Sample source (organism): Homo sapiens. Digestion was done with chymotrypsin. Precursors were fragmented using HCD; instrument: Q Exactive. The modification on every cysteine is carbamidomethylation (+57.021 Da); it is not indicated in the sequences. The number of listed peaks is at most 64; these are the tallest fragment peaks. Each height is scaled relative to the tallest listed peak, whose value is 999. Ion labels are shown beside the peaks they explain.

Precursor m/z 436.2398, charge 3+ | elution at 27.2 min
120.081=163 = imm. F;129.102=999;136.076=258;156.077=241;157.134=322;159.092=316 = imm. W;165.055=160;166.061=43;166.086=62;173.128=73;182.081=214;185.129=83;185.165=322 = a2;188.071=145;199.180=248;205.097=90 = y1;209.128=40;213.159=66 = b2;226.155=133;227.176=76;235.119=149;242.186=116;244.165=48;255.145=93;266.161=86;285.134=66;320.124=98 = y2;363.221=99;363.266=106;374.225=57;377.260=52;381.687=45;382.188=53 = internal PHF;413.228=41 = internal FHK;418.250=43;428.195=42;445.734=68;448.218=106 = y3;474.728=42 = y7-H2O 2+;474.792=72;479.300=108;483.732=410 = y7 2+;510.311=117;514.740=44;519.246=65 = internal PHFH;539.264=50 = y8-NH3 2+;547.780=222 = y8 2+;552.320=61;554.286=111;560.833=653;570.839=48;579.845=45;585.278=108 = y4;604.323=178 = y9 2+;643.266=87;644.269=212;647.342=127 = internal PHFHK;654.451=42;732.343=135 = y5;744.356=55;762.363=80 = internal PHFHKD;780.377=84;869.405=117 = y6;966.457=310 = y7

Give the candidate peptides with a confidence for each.
#1 VLKPHFHKDW (0.99)